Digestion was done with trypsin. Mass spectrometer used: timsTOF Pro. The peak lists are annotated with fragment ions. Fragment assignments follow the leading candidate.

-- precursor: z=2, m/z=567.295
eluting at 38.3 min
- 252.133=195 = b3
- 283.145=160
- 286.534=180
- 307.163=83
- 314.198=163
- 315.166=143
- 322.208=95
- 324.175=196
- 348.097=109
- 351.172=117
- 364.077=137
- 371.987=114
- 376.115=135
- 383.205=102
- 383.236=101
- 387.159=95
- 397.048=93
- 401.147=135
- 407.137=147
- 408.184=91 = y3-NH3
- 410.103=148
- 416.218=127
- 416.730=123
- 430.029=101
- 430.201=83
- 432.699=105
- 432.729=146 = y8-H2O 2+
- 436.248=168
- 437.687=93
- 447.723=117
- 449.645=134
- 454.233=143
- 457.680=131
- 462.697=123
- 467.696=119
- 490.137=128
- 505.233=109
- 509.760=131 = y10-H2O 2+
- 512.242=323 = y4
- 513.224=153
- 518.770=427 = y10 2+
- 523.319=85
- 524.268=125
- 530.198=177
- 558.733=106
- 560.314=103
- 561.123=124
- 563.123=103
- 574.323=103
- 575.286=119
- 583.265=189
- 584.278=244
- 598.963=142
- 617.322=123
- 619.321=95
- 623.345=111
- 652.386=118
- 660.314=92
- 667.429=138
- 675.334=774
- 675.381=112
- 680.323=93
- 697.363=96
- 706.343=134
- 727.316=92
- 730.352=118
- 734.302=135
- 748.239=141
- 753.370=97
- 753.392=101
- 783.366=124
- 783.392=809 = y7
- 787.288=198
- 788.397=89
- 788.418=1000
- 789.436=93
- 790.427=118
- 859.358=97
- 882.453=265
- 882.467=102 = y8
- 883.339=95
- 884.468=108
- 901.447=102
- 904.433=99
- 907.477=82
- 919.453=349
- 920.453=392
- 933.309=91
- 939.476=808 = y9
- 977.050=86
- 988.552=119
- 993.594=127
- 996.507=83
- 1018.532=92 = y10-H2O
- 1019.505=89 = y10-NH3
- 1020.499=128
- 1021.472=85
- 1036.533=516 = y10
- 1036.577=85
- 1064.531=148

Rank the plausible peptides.
1. PPGVSIASYSR, 0.99